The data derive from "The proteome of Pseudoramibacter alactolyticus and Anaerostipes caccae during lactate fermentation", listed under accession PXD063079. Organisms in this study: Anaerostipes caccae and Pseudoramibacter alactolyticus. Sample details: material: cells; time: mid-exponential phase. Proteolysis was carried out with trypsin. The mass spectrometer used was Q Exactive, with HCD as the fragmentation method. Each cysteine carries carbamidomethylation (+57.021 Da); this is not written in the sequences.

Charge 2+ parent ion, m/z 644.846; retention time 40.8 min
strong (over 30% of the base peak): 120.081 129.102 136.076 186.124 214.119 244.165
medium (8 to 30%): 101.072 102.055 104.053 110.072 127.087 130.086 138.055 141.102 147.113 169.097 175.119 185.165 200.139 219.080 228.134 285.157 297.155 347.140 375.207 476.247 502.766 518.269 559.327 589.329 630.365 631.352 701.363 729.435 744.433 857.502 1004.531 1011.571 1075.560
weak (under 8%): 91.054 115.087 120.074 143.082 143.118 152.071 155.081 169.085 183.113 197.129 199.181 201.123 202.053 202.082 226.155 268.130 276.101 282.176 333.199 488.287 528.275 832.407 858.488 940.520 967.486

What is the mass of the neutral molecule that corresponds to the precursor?
1287.677 Da, where the mass equals 2 times (m/z − 1.00728).

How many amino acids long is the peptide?
Residue count: 12.

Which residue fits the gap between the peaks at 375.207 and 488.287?
Between the peaks lies a gap of 113.080, matching leucine or isoleucine (L/I), for which the residue mass is 113.084.

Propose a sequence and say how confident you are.
NVAM[Oxidation]QVAAIMPK
Match confidence: 99%
Other contenders: nothing close

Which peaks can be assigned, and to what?
imm(Q) (101.07), imm(M) (104.05), int. AA-CO (115.09), y1-H2O (129.10), y1-NH3 (130.09), int. AA (143.08), y1 (147.11), a2 (186.12), int. QV-CO (200.14), b2 (214.12), int. AM[Oxidation] (219.08), y2-H2O (226.16), int. QV (228.13), y2 (244.17), b3-NH3 (268.13), int. M[Oxidation]Q (276.10), b3 (285.16), int. AM[Oxidation]Q (347.14), y3 (375.21), y4 (488.29), y9(2+) (502.77), y5 (559.33), y6 (630.37), y7 (729.44), y8 (857.50), y9 (1004.53), y10-CH4SO (1011.57), y10 (1075.56)

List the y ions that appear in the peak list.
y1, y2, y3, y4, y5, y6, y7, y8, y9 and y10.

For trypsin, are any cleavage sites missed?
None.

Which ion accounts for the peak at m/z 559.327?
For m/z 559.327, the assignment is y5: the last 5 residues (AIMPK), charge 1+.

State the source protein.
Elongation factor Ts (tsf, B0MDL8, Anaerostipes caccae), residues 186 to 197.